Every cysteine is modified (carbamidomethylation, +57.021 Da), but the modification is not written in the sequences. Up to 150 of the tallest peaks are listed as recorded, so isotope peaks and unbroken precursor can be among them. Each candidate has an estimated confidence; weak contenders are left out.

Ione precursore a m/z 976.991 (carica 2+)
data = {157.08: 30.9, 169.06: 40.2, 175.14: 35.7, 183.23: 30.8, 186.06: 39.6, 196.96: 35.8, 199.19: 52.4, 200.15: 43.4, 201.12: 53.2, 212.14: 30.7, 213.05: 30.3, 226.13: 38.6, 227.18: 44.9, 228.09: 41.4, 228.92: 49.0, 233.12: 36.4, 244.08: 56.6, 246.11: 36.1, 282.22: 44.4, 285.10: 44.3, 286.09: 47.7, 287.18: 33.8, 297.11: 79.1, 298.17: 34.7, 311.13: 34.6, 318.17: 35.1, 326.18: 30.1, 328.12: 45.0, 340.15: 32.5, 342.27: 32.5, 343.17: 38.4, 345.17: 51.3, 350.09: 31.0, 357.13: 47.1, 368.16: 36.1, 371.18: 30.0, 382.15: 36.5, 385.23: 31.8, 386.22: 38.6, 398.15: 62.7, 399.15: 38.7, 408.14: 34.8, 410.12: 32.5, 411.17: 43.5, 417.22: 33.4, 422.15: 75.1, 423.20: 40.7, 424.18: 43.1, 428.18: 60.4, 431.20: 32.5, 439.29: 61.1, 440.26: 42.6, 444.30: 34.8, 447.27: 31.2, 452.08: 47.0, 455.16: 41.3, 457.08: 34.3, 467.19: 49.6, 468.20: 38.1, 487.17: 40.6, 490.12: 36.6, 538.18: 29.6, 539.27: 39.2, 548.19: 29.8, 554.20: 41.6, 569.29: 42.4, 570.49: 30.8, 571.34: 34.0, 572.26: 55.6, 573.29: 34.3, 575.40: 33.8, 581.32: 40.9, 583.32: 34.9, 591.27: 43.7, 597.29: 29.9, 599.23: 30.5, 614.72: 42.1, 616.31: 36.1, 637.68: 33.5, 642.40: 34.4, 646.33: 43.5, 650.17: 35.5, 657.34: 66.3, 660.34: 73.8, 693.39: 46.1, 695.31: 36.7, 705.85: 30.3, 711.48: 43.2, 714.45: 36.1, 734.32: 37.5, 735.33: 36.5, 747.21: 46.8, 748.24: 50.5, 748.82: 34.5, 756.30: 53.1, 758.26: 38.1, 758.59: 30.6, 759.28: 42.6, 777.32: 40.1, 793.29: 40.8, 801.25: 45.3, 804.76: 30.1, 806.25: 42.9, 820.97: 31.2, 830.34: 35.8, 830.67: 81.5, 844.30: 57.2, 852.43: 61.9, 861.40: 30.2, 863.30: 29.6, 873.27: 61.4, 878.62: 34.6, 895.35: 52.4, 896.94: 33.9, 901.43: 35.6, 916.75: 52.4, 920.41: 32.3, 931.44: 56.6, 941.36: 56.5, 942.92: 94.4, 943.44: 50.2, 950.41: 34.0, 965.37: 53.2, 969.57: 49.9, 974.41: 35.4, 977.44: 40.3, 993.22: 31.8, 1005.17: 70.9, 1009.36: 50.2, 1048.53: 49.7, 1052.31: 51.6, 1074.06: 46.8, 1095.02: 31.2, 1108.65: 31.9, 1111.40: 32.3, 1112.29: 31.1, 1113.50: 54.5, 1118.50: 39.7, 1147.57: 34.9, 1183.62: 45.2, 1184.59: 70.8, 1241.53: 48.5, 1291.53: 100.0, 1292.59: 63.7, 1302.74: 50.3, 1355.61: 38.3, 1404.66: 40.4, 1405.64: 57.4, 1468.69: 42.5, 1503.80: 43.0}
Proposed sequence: GGVATVLNEFAM(+15.99)SSEVGIR (probable, 90%)
Modifications: oxidation on M12
Calculated mass: 1951.9673 Da
Explained intensity: 9%
Protein's organism: Trichodesmium erythraeum
Identified fragments:
  660.34 y6
  965.37 y9
  345.17 y3
  1241.53 y11
  747.21 y7
  285.10 b4
  1468.69 y13
  186.06 a3
  386.22 b5
  1355.61 y12
  175.14 y1
  444.30 y4
  548.19 y10-18^2+ or y10-17^2+

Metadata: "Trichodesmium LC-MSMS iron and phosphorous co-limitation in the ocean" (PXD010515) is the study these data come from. Biological source: Trichodesmium erythraeum IMS101. Experimental condition: strain: IMS101. The digest was prepared with trypsin. Recorded on Orbitrap Fusion. Expect fragment mass errors of up to 0.5 m/z.